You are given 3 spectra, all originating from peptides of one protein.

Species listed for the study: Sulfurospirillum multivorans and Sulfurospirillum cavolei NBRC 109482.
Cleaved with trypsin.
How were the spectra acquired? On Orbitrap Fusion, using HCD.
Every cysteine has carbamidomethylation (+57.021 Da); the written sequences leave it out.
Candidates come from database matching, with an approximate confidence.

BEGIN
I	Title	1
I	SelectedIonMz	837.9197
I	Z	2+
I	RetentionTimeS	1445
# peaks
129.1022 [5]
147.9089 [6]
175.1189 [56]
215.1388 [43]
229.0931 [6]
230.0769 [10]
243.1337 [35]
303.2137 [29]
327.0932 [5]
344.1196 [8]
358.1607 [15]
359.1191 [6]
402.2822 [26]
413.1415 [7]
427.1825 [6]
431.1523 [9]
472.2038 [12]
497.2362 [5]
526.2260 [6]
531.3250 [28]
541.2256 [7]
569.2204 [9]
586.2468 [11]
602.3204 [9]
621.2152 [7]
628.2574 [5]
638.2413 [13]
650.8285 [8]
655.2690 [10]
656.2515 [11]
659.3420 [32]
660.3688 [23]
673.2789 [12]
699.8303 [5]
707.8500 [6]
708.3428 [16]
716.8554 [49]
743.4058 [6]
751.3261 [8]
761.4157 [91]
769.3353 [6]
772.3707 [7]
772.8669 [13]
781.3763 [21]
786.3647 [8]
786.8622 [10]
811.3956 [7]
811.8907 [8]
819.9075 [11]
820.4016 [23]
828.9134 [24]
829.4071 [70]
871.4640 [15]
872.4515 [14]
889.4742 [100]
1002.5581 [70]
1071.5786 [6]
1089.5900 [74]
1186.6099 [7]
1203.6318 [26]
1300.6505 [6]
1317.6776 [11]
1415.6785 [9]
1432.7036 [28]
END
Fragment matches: y1 +R at 175.1189; y2 +K at 303.2137; y3 +V at 402.2822; y4 +E at 531.3250; y5 +E at 660.3688; y6 +T at 761.4157; y7 +Q at 889.4742; y8 +L at 1002.5581; y9 +S at 1089.5900; y10 +N at 1203.6318; y10++ at 602.3204; y11 +N at 1317.6776; y11++ at 659.3420; y12 +D at 1432.7036; y12++ at 716.8554; y13++ +E at 781.3763; b2 +LE at 243.1337; b3 +D at 358.1607; b4 +N at 472.2038; b5 +N at 586.2468; b6 +S at 673.2789; b7 +L at 786.3647; y6-H2O at 743.4058; y7-H2O at 871.4640; y7-NH3 at 872.4515; y9-H2O at 1071.5786; y10-NH3 at 1186.6099; y11-NH3 at 1300.6505; y11-NH3++ at 650.8285; y12-NH3 at 1415.6785; y12-H2O++ at 707.8500; y12-NH3++ at 708.3428; y13-H2O++ at 772.3707; y13-NH3++ at 772.8669; b5-NH3 at 569.2204; b6-H2O at 655.2690; b6-NH3 at 656.2515; b7-NH3 at 769.3353; a2 at 215.1388; precursor-H2O++ at 828.9134; precursor-NH3++ at 829.4071; int(NN) at 229.0931; int(DN) at 230.0769; int(DNN) at 344.1196; int(EDN) at 359.1191; int(DNNS) at 431.1523
Ranked matches:
1. LEDNNSLQTEEVKR 99%

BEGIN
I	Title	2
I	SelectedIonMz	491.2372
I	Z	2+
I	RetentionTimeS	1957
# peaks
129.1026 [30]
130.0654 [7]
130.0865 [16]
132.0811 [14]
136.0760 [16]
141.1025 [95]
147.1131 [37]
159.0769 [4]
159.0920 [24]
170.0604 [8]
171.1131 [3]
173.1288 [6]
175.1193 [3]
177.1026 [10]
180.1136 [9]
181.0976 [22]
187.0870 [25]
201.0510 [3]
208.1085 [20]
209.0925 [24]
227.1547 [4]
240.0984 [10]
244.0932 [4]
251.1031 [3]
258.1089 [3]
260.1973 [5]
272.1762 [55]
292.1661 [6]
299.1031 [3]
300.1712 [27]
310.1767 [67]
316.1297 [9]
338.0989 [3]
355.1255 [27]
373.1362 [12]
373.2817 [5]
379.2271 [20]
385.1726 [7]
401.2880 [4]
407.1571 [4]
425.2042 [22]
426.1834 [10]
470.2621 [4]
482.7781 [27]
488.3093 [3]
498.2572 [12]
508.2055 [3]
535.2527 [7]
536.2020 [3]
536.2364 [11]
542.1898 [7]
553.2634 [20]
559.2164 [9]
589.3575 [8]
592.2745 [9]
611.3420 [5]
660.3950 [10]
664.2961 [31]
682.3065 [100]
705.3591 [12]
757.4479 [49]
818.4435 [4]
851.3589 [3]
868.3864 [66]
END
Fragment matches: y1 +K at 147.1131; y2 +Y at 310.1767; y3 +D at 425.2042; y4 +Q at 553.2634; y5 +E at 682.3065; y6 +W at 868.3864; b2 +LW at 300.1712; y1-H2O at 129.1026; y1-NH3 at 130.0865; y2-H2O at 292.1661; y4-H2O at 535.2527; y4-NH3 at 536.2364; y5-H2O at 664.2961; y6-NH3 at 851.3589; y6-NH3++ at 426.1834; a2 at 272.1762; int(EQ-H2O) at 240.0984; int(QD) at 244.0932; int(EQ) at 258.1089; int(WE) at 316.1297; int(EQD-H2O) at 355.1255; int(EQD) at 373.1362; int(QDY) at 407.1571; int(EQDY) at 536.2020; int(WEQD) at 559.2164; imm(Y) at 136.0760; imm(W) at 159.0920
Ranked matches:
1. LWEQDYK 99%

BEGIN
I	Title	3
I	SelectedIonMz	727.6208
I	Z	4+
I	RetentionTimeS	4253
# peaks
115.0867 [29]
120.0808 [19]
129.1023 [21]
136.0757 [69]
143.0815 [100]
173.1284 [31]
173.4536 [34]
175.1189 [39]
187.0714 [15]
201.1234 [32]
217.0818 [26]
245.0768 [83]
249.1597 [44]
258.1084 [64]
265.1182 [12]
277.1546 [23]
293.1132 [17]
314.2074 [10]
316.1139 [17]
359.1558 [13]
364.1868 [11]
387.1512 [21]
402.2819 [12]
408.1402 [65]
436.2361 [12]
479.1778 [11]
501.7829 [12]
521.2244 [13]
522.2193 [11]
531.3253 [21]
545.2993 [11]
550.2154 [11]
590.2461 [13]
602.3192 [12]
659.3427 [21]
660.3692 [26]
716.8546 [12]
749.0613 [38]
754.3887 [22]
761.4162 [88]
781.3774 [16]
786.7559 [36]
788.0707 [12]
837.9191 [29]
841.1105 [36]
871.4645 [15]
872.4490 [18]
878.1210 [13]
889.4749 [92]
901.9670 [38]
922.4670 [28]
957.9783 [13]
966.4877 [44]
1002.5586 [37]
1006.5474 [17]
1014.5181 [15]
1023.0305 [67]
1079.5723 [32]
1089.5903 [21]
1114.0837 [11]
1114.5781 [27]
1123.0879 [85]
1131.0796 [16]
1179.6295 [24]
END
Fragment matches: y1 +R at 175.1189; y3 +VK at 402.2819; y4 +E at 531.3253; y5 +E at 660.3692; y6 +T at 761.4162; y7 +Q at 889.4749; y8 +L at 1002.5586; y8++ at 501.7829; y9 +S at 1089.5903; y9++ at 545.2993; y10++ +N at 602.3192; y11++ +N at 659.3427; y12++ +D at 716.8546; y13++ +E at 781.3774; y14++ +L at 837.9191; y15++ +K at 901.9670; y16++ +E at 966.4877; y17++ +L at 1023.0305; y18++ +I at 1079.5723; y19++ +S at 1123.0879; y19+++ at 749.0613; y20++ +L at 1179.6295; y20+++ at 786.7559; y21+++ +Y at 841.1105; y23+++ +DE at 922.4670; b2 +AA at 143.0815; b3 +D at 258.1084; b4 +E at 387.1512; b5 +Y at 550.2154; y7-H2O at 871.4645; y7-NH3 at 872.4490; y7-H2O++ at 436.2361; y16-NH3++ at 957.9783; y17-NH3++ at 1014.5181; y19-H2O++ at 1114.0837; y19-NH3++ at 1114.5781; a2 at 115.0867; a4 at 359.1558; a5 at 522.2193; int(LS-CO) at 173.1284; int(AD) at 187.0714; int(LS) at 201.1234; int(DE-CO) at 217.0818; int(DE) at 245.0768; int(YL-CO) at 249.1597; int(EY-CO) at 265.1182; int(YL) at 277.1546; int(EY) at 293.1132; int(LSI) at 314.2074; int(ADE) at 316.1139; int(YLS) at 364.1868; int(DEY) at 408.1402; int(ADEY) at 479.1778; int(DEYL) at 521.2244; imm(Y) at 136.0757
Ranked matches:
1. AADEYLSILEKLEDNNSLQTEEVKR 99%

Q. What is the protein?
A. ATP binding protein (SMUL_2548, A0AA86AMX1, Sulfurospirillum multivorans).

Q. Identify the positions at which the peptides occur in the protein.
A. LWEQDYK (157-163), AADEYLSILEKLEDNNSLQTEEVKR (385-409), LEDNNSLQTEEVKR (396-409).

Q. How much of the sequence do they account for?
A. The covered part amounts to 32 of 439 residues (7%).